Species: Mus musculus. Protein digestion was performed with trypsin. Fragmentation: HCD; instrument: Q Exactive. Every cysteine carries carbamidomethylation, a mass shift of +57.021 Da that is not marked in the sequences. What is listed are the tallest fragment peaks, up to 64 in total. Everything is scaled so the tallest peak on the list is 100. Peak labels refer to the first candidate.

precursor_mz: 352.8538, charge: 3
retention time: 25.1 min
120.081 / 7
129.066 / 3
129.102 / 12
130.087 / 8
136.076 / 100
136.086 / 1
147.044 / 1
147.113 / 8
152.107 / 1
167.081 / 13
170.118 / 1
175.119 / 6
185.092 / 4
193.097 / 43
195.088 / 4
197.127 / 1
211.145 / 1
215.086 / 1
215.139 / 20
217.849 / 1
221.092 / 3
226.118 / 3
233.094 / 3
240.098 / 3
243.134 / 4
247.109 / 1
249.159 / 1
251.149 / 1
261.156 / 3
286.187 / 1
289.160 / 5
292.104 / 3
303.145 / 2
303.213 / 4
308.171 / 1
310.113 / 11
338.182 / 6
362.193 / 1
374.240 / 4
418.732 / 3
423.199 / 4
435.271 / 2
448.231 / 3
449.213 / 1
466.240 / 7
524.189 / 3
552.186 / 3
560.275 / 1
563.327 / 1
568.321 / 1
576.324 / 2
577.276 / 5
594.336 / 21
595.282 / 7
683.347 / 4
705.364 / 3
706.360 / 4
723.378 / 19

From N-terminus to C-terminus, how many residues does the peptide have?
Its length is 8 residues.

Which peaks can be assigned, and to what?
147.113	y1 +K
303.213	y2 +R
594.336	y4 +QY
723.378	y5 +E
362.193	y5²⁺
418.732	y6²⁺ +L
221.092	b2 +GY
129.102	y1-H2O
130.087	y1-NH3
286.187	y2-NH3
576.324	y4-H2O
289.160	y4-NH3²⁺
705.364	y5-H2O
193.097	a2
215.139	internal LE-CO
243.134	internal LE
448.231	internal QYR
577.276	internal EQYR
136.076	immonium Y

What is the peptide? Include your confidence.
GYLEQYRK - 0.99

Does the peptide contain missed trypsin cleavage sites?
1 missed, following R7.

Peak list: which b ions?
b2.

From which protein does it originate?
Svs2 protein (Semg1, Q3B802), residues 338 to 345 (not unique: other genes encoding it, 1).